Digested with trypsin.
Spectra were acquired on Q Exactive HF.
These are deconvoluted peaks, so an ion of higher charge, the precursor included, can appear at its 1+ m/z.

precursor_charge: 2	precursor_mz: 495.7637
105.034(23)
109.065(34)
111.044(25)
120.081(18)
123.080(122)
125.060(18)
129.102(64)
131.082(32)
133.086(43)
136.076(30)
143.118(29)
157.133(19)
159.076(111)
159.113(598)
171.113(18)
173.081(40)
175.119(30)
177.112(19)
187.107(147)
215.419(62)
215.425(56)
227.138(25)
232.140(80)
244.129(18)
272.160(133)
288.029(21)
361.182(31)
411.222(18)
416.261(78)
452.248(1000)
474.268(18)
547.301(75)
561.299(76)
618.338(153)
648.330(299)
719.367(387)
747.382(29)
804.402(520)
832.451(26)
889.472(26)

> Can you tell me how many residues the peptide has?
Residues: 10.

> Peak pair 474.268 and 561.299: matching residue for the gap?
Peak-to-peak difference 87.031; matches serine (S), residue mass 87.032.

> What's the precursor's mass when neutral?
M = (m/z − 1.00728) × 2 = 989.513 Da.

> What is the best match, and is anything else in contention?
TGLASSLEGR
Est. probability: 0.99

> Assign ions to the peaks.
131.082: a2, 159.076: b2, 175.119: y1, 232.140: y2, 272.160: b3, 361.182: y3, 474.268: y4, 561.299: y5, 648.330: y6, 719.367: y7, 832.451: y8, 889.472: y9